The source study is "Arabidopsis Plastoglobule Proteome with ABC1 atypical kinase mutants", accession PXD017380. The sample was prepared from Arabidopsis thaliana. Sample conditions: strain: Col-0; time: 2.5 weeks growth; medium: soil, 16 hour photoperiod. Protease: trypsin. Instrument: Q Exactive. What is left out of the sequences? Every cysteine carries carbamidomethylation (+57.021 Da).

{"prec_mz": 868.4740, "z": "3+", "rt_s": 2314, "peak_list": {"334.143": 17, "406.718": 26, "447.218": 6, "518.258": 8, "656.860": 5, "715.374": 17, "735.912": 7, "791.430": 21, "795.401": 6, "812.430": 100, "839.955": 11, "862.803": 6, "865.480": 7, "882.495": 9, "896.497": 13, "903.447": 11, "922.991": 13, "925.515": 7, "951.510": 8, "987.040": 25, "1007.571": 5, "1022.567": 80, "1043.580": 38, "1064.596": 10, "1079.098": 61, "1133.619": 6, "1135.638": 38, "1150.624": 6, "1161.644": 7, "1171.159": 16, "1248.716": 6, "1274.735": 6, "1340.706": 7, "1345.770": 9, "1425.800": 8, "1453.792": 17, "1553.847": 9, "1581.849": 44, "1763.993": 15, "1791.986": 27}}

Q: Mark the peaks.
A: 715.374 -> y7; 812.430 -> y8; 406.718 -> y8++; 925.515 -> y9; 1022.567 -> y10; 1150.624 -> y11; 865.480 -> y15++; 922.991 -> y16++; 987.040 -> y17++; 1043.580 -> y18++; 1079.098 -> y19++; 1135.638 -> y20++; 1171.159 -> y21++; 334.143 -> b3; 518.258 -> b5; 1340.706 -> b11; 1453.792 -> b12; 1581.849 -> b13; 791.430 -> b13++; 839.955 -> b14++; 1791.986 -> b15; 896.497 -> b15++; 795.401 -> y8-NH3; 1425.800 -> a12; 1553.847 -> a13; 1763.993 -> a15; 862.803 -> parent-NH3+++

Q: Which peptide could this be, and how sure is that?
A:
  DFALALKDRFYLQPLPPTEAAAR - firm, 99%

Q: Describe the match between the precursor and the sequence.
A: Theoretical m/z = 868.4709, thus error = +3.6 ppm.

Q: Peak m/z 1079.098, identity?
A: The peak at m/z 1079.098 is y19++: the last 19 residues (ALKDRFYLQPLPPTEAAAR), charge 2+.

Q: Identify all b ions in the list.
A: b3, b5, b11, b12, b13, b14 and b15.

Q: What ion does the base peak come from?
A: The ion y8 accounts for m/z 812.430: the last 8 residues (PPTEAAAR), charge 1+.